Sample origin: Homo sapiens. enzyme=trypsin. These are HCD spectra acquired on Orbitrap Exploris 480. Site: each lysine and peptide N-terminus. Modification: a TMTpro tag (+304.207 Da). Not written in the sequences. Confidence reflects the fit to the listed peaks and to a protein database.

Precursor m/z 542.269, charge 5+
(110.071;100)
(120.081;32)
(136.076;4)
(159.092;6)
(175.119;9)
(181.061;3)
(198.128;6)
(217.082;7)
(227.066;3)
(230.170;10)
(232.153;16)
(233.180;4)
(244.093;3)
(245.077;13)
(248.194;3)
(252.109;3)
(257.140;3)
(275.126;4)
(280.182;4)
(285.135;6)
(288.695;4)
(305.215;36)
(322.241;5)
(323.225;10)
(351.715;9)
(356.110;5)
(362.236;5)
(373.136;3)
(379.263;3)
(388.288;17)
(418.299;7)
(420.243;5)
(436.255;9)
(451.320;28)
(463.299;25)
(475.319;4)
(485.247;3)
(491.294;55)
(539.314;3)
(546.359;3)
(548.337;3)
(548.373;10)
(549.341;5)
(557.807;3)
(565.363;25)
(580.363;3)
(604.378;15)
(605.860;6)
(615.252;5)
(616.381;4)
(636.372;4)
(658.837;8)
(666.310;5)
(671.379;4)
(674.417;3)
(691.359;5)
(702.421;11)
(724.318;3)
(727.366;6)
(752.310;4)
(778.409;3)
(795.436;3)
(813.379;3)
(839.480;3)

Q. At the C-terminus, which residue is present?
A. K = lysine.

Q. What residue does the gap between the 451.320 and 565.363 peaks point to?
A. Gap of 114.043 observed, consistent with residue mass 114.043 for asparagine (N).

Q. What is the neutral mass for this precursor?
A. 2706.309 Da, calculated as (m/z − 1.00728) × 5.

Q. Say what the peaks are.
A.
451.32: y1
565.36: y2
702.42: y3
351.72: y3²⁺
839.48: y4
420.24: y4²⁺
557.81: y6²⁺
658.84: y8²⁺
727.37: y9²⁺
485.25: y9³⁺
491.29: b1
604.38: b2
548.34: y2-NH3
463.30: a1
217.08: int. DE-CO
227.07: int. DE-H2O
244.09: int. QD
245.08: int. DE
252.11: int. HN
257.14: int. FH-CO
275.13: int. HH
285.14: int. FH
373.14: int. QDE
110.07: imm H
120.08: imm F
159.09: imm W
305.22: whole tag

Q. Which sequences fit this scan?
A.
- WLQDEMFHSDFQHHNK | almost certain, 99%

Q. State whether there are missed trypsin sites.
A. No site was missed.

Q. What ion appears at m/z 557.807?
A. The ion y6²⁺ accounts for m/z 557.807: the last 6 residues (FQHHNK), charge 2+.

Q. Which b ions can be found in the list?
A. b1 and b2.